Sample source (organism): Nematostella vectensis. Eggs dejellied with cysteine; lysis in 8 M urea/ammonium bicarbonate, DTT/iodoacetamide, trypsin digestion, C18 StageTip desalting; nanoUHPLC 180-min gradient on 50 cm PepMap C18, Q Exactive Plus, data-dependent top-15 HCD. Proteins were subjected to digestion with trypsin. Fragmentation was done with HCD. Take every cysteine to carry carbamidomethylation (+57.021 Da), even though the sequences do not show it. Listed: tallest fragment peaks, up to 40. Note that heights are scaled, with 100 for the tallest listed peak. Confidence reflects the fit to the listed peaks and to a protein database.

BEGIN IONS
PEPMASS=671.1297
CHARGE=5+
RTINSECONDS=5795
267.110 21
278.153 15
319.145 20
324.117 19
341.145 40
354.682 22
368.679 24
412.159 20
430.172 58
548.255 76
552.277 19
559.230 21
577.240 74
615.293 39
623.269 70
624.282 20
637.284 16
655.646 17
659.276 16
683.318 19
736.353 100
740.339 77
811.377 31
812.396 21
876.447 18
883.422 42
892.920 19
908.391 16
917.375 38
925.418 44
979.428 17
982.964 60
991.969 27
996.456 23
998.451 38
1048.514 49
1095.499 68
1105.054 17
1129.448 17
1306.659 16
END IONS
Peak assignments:
267.110	internal-HE
319.145	b5²⁺
368.679	b6²⁺
552.277	y4
637.284	b5
683.318	y5
736.353	b6
740.339	y6
811.377	y7
892.920	b16²⁺
908.391	y8-NH3
925.418	y8
979.428	y9-NH3
982.964	b18-H2O²⁺
991.969	b18²⁺
996.456	y9
1048.514	b19²⁺
1105.054	b20²⁺
1306.659	b12
Ranked matches: {"HNHTFVPSSSVIPHEDPTLLFANAGMNQYK": "90%"}
PTMs: none; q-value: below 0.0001; Source protein: Alanine--tRNA ligase (NEMVEDRAFT_v1g189992, A7SHU9); Location: 22-51; Order taken from the database: H1-F5, P7-I12, P13-D16, P17-T18, N27-K30